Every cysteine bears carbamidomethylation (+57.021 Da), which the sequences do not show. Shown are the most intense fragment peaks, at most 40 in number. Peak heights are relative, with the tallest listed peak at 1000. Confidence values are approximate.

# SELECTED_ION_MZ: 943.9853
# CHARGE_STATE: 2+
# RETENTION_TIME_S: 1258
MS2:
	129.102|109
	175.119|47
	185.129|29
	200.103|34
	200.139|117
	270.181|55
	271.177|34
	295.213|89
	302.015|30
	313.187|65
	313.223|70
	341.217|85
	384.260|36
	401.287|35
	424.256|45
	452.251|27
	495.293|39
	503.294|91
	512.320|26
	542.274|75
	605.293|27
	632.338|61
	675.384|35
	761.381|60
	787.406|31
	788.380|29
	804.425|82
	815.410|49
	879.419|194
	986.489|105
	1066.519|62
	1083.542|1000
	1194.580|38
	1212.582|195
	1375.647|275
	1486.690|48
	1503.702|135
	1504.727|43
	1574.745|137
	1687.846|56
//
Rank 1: AKLAQYEPPQEEKRAE
Conf.: 99%
Could also be: none found
Mods: none; Molecular formula: C82H131N23O28; Error: +1.4 ppm; Intensity explained: 77%; Cleavages seen: 10 of 15; Source protein: c-Myc-binding protein (MYCBP, Q99417)
Marked peaks:
185.129 → int. LA
200.103 → int. AQ
200.139 → b2
295.213 → b3-H2O
313.187 → int. LAQ
313.223 → b3
384.260 → b4
495.293 → b5-NH3
503.294 → y4
512.320 → b5
542.274 → y9(2+)
632.338 → y5
675.384 → b6
761.381 → y6
787.406 → b7-NH3
804.425 → b7
986.489 → y8
1066.519 → y9-NH3
1083.542 → y9
1194.580 → y10-H2O
1212.582 → y10
1375.647 → y11
1486.690 → y12-NH3
1503.702 → y12
1574.745 → y13

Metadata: The sample derives from Homo sapiens. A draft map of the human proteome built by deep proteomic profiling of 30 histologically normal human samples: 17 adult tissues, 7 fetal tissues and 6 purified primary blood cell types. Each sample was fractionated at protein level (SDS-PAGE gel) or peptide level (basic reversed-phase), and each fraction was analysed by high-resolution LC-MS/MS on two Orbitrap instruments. Experimental condition: clinical group: histologically normal; time: fetal; material: ovary; extract: basic reversed-phase peptide fractionation; method: basic reversed-phase fractionation, LTQ Orbitrap Elite; fraction: 22. Precursor fragmentation: HCD.